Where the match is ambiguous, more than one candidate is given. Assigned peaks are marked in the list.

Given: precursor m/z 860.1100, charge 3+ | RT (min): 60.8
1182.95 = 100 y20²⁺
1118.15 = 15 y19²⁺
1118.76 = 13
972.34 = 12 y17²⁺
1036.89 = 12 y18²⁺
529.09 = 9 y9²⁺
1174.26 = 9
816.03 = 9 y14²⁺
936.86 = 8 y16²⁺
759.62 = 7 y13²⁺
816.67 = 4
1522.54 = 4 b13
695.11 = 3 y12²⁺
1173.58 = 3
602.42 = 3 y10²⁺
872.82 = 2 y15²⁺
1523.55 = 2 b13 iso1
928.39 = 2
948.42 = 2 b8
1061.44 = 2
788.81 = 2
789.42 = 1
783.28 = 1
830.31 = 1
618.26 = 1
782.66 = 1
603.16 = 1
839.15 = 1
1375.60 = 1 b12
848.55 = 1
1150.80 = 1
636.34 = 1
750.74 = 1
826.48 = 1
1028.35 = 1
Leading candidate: TIEYEAQLIENAM(ox)PELQSNIKK
How sure: 0.99
PTMs: oxidation on M13 | Calculated monoisotopic mass: 2577.2996 Da | Share of listed intensity explained: 79% | Precursor neutral mass: 2577.308 Da | Order not fixed by the main ion series: T1-I2, N11-A12, P14-K22

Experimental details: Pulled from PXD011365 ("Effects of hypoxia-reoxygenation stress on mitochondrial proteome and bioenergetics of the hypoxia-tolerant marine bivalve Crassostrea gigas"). The biological source of the sample is Magallana gigas. Recorded for this sample: material: gill mitochondria. Proteins were subjected to digestion with trypsin. Fragmentation mode: CID. Fragment m/z values are accurate only to about 0.5.